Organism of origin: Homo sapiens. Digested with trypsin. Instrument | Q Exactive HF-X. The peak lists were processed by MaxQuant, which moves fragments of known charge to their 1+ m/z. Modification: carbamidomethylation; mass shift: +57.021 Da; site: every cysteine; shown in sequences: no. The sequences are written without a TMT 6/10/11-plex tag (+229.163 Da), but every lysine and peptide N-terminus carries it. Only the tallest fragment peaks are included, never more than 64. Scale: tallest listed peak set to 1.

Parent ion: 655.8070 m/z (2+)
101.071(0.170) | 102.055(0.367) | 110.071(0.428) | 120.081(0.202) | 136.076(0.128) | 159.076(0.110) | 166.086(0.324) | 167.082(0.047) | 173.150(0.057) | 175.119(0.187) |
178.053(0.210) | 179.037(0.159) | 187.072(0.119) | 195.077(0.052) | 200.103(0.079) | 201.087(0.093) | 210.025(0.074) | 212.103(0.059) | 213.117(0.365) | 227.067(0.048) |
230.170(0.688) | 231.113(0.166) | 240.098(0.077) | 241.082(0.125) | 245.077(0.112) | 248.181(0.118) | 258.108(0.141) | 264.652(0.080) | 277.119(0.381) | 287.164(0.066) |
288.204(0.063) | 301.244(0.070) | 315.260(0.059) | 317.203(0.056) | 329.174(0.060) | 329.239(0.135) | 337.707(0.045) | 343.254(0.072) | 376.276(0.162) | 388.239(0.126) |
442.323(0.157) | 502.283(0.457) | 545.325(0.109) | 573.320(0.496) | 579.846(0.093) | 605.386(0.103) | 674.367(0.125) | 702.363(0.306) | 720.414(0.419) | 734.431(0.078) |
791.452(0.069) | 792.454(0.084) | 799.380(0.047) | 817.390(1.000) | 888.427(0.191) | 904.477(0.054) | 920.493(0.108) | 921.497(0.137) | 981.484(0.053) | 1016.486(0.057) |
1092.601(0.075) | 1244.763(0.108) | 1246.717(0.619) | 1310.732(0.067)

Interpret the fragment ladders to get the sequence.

Since the precursor at m/z 655.8070 has charge 2+, its neutral mass is 1309.599 Da.

b series, read from the N-terminus, starting from a proton (1.007):
b1 317.203: +316.196 = S with the terminal +229.16
b2 388.239: +71.036 = A
b3 502.283: +114.044 = N
b4 573.320: +71.037 = A
b5 702.363: +129.043 = E
b6 817.390: +115.027 = D
b7 888.427: +71.037 = A
b8 1016.486: +128.059 = Q
Subtracting water and the last b ion from MH+: 276.11 = a gap that could be E + F

Combined: SANAEDAQ(276.11 Da). These steps give only the mass of each gap.

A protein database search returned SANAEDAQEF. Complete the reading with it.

276.11 Da is EF, whose residues add up to 276.111.
Its calculated mass is 1309.599 Da, and the precursor gives 1309.599.

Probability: 99%
Peaks accounted for: 166.09 [y(1)], 317.20 [b(1)], 388.24 [b(2)], 502.28 [b(3)], 573.32 [b(4)], 702.36 [b(5)], 817.39 [b(6)], 888.43 [b(7)], 1016.49 [b(8)], 277.12 [y(2)-H2O], 799.38 [b(6)-H2O], 545.33 [a(4)], 674.37 [a(5)], 101.07 [Q immonium], 102.06 [E immonium], 120.08 [F immonium], 230.17 [cleaved tag]